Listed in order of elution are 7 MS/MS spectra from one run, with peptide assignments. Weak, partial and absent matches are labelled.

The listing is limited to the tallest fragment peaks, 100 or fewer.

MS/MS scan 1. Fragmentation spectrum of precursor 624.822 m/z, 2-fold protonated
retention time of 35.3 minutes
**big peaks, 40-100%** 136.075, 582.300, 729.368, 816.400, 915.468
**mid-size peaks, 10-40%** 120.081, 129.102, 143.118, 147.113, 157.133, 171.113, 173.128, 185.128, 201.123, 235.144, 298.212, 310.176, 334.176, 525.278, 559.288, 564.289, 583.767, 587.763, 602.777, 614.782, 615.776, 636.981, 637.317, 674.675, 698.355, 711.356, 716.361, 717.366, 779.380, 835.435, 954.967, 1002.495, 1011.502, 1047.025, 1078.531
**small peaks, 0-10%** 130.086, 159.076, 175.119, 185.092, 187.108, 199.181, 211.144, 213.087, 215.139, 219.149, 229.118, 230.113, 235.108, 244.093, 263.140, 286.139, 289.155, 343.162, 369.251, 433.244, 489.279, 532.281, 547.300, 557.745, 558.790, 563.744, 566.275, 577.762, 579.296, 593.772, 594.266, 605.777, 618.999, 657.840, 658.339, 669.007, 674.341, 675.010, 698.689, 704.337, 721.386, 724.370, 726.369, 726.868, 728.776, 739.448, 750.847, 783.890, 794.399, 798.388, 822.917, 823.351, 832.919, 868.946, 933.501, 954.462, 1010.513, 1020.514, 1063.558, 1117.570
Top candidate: VAYVSFGPH(ox)AGK, probability 65% / VAYVSFGP(ox)HAGK, probability 10%
Same sequence; the site is what is uncertain.
Marked peaks (top candidate): 120.081 = immonium F, 129.102 = y1-H2O, 130.086 = y1-NH3, 136.075 = immonium Y, 143.118 = a2, 147.113 = y1, 171.113 = b2, 187.108 = y2-NH3, 334.176 = b3, 433.244 = b4, 525.278 = y5, 582.300 = y6, 724.370 = b7, 729.368 = y7, 798.388 = y8-H2O, 816.400 = y8, 915.468 = y9, 1078.531 = y10

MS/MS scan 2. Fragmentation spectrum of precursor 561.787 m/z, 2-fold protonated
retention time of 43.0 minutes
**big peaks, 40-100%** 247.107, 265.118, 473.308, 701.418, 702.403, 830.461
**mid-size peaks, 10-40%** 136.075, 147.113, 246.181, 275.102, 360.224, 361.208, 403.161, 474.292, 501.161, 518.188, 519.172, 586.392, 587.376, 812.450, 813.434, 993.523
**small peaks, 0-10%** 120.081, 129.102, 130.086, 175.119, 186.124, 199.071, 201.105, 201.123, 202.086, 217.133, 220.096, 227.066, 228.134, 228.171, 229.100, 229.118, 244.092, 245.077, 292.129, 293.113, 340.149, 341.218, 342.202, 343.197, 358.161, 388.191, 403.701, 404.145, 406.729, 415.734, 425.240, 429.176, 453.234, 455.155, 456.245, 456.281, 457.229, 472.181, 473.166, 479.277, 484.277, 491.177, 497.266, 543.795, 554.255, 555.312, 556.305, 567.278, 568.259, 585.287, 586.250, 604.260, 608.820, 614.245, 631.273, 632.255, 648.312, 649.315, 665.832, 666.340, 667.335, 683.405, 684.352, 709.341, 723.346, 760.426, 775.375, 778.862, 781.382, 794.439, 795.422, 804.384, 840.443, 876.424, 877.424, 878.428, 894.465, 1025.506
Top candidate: EYQDLLN(deam)VK, probability 95%
Molecular formula: C50H79N11O18 | Share of listed intensity explained: 55% | Bond coverage: 8 of 8
Marked peaks: 129.102 = y1-H2O, 130.086 = y1-NH3, 136.075 = immonium Y, 147.113 = y1, 201.123 = int. DL-CO, 228.171 = y2-H2O, 229.118 = int. DL, 244.092 = int. QD, 246.181 = y2, 265.118 = a2, 275.102 = b2-H2O, 292.129 = int. YQ, 293.113 = b2, 342.202 = int. DLL, 343.197 = y3-H2O, 361.208 = y3, 403.161 = b3-H2O, 404.145 = b3-NH3, 406.729 = y7-H2O 2+, 415.734 = y7 2+, 456.281 = y4-H2O, 457.229 = int. DLLN(deam), 474.292 = y4, 497.266 = y8 2+, 518.188 = b4-H2O, 519.172 = b4-NH3, 587.376 = y5, 631.273 = b5-H2O, 632.255 = b5-NH3, 702.403 = y6, 812.450 = y7-H2O, 813.434 = y7-NH3, 830.461 = y7, 993.523 = y8

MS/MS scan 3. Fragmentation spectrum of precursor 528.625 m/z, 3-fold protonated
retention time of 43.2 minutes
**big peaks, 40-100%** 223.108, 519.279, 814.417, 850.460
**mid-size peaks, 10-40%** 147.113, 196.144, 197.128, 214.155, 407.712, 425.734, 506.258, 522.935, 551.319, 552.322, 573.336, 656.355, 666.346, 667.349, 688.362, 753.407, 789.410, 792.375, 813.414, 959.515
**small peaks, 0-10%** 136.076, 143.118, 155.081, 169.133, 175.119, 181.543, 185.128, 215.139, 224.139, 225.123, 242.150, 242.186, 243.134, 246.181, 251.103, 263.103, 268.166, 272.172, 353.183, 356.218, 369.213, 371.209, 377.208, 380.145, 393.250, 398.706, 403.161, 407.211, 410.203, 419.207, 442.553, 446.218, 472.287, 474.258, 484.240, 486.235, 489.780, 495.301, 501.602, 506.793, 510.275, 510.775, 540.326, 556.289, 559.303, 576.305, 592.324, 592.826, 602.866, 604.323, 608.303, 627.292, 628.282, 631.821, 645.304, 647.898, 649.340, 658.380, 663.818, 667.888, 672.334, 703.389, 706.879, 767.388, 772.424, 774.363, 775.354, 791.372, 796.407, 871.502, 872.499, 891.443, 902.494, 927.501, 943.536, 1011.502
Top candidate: SYELLKPPPIC(pam)PR, probability 90%
Molecular formula: C73H118N18O19S | Share of listed intensity explained: 19% | Bond coverage: 10 of 12
Marked peaks: 136.076 = immonium Y, 175.119 = y1, 223.108 = a2, 251.103 = b2, 272.172 = y2, 377.208 = y6 2+, 380.145 = b3, 425.734 = y7 2+, 446.218 = y3, 489.780 = y8 2+, 559.303 = y4, 602.866 = y10 2+, 656.355 = y5, 658.380 = y11-H2O 2+, 753.407 = y6, 850.460 = y7

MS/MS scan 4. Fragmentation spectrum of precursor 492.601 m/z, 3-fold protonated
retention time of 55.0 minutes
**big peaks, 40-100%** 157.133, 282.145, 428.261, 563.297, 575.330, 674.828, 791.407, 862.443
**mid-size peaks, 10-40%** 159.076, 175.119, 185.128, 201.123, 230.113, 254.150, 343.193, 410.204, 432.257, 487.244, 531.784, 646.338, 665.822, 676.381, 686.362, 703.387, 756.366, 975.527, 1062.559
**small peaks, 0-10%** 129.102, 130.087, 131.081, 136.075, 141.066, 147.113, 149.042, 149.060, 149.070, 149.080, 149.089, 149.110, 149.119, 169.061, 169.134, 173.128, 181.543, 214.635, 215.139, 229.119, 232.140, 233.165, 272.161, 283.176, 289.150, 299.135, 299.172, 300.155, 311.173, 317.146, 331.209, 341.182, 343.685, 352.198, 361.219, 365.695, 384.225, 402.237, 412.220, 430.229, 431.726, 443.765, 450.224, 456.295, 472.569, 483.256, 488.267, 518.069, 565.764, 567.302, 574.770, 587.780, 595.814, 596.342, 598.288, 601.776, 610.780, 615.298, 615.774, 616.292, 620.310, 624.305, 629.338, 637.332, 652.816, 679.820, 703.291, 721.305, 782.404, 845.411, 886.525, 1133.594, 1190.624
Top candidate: AITGASLADIMAK(cm)R, probability 75%
Marked peaks: 131.081 = int. TG-CO, 141.066 = int. TG-H2O, 157.133 = a2, 159.076 = int. TG, 173.128 = int. SL-CO, 175.119 = y1, 185.128 = b2, 201.123 = int. SL, 215.139 = int. IT, 229.119 = int. DI, 230.113 = int. TGA, 254.150 = int. ITG-H2O, 272.161 = int. ITG, 300.155 = int. LAD, 317.146 = int. TGAS, 343.193 = b4, 361.219 = y2, 431.726 = y7 2+, 432.257 = y3, 483.256 = b6-H2O, 488.267 = y8 2+, 531.784 = y9 2+, 563.297 = y4, 567.302 = y10 2+, 595.814 = y11 2+, 596.342 = b7-H2O, 637.332 = y12-H2O 2+, 646.338 = y12 2+, 676.381 = y5, 782.404 = b9-H2O, 791.407 = y6, 845.411 = y7-NH3, 862.443 = y7, 975.527 = y8, 1062.559 = y9, 1133.594 = y10, 1190.624 = y11

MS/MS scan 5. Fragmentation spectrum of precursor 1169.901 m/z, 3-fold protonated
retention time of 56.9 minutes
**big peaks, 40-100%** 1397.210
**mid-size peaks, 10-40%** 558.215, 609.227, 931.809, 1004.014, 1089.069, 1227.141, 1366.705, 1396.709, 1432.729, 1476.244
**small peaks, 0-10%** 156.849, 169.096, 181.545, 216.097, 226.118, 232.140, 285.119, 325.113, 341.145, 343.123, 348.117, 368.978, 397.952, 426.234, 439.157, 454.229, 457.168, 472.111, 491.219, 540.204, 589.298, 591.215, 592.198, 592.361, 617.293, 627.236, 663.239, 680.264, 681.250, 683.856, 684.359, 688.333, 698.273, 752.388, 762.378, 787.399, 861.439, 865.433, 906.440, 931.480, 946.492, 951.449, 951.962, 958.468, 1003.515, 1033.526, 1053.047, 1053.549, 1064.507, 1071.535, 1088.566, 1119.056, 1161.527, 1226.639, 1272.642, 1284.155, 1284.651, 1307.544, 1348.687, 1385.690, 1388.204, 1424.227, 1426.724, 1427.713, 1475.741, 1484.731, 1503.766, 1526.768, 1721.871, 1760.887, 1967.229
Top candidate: SN(-nh3)GTNTSAPQDIYAVNGIAFHPVHGTLATVGSDGR, probability 70%
Marked peaks: 232.140 = y2, 325.113 = b4-H2O, 341.145 = int. PQD, 343.123 = b4, 439.157 = b5-H2O, 454.229 = int. PQDI, 457.168 = b5, 491.219 = y5, 540.204 = b6-H2O, 558.215 = b6, 617.293 = int. PQDIY, 627.236 = b7-H2O, 683.856 = y14 2+, 684.359 = y14 2+ 13C, 688.333 = int. PQDIYA, 698.273 = b8-H2O, 752.388 = y15 2+, 762.378 = y8, 861.439 = y17 2+, 946.492 = y19 2+, 1003.515 = y20 2+, 1033.526 = y11, 1053.047 = y21 2+, 1053.549 = y21 2+ 13C, 1088.566 = y22 2+, 1089.069 = y22 2+ 13C, 1226.639 = y24 2+, 1227.141 = y24 2+ 13C, 1284.155 = y25 2+, 1284.651 = y25 2+ 13C, 1348.687 = y14-H2O, 1366.705 = y14, 1388.204 = y27-NH3 2+, 1396.709 = y27 2+, 1397.210 = y27 2+ 13C, 1475.741 = y29 2+, 1503.766 = y15, 1721.871 = y17

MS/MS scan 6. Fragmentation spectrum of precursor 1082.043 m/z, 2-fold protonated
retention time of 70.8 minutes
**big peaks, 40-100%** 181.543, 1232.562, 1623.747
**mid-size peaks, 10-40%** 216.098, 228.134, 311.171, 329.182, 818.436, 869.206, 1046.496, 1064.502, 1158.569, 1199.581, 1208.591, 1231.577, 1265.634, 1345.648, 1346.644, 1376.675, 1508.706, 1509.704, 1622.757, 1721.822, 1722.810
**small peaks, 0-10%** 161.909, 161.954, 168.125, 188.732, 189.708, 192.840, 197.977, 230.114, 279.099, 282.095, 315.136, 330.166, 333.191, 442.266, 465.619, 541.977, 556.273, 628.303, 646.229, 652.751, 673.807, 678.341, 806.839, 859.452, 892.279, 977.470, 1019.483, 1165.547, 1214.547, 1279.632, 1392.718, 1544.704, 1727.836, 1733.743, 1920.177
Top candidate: TNLIVNYLPQ(deam)NMTQDELR, probability 35% / TNLIVNYLPQN(deam)MTQDELR, probability 30% / TNLIVNYLPQNMTQ(deam)DELR, probability 20%
Same sequence; the site is what is uncertain.
Marked peaks (top candidate): 216.098 = b2, 311.171 = b3-H2O, 329.182 = b3, 442.266 = b4, 818.436 = b7, 1214.547 = y10-H2O, 1232.562 = y10, 1345.648 = y11, 1346.644 = y11 13C, 1508.706 = y12, 1509.704 = y12 13C, 1622.757 = y13, 1721.822 = y14

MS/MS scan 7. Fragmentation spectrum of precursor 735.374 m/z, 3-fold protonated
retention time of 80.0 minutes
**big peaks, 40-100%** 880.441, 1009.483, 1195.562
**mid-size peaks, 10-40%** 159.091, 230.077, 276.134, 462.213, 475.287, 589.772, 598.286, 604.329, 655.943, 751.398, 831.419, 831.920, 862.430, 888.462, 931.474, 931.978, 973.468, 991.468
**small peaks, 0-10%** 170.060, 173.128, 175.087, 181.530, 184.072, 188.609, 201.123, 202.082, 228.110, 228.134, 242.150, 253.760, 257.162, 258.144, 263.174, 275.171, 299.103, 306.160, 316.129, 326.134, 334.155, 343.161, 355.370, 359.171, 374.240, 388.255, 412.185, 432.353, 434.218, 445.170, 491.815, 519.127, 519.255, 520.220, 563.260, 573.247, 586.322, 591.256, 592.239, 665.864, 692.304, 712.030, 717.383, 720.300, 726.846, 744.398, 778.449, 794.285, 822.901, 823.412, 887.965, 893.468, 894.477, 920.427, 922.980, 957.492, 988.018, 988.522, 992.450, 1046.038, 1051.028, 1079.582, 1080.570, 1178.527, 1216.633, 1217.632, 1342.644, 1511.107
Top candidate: NDLSIC(pam)GTLHSVDQYLNIK, probability 75%
Marked peaks: 202.082 = a2, 230.077 = b2, 326.134 = b3-NH3, 343.161 = b3, 374.240 = y3, 412.185 = b4-H2O, 519.255 = int. QYLN, 744.398 = y13 2+, 778.449 = y6, 822.901 = y14-NH3 2+, 831.419 = y14 2+, 831.920 = y14 2+ 13C, 887.965 = y15 2+, 893.468 = y7, 931.474 = y16 2+, 988.018 = y17 2+, 988.522 = y17 2+ 13C, 1079.582 = y9, 1216.633 = y10, 1217.632 = y10 13C

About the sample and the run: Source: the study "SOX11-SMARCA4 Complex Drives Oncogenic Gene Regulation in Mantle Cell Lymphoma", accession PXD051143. Sample organism: Homo sapiens. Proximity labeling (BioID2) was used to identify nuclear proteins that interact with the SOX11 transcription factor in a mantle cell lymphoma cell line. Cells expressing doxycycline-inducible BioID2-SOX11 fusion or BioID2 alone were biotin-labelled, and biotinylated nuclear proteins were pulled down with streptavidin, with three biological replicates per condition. Sample conditions: strain: JVM2; material: nuclear protein extract; genotype: BioID2 only (control); treatment: doxycycline 0.1 ug/mL and biotin 50 uM; time: 24 h; extract: streptavidin pull-down of biotinylated proteins. Digestion: trypsin. The mass spectrometer used was Orbitrap Fusion Lumos, with HCD as the fragmentation method.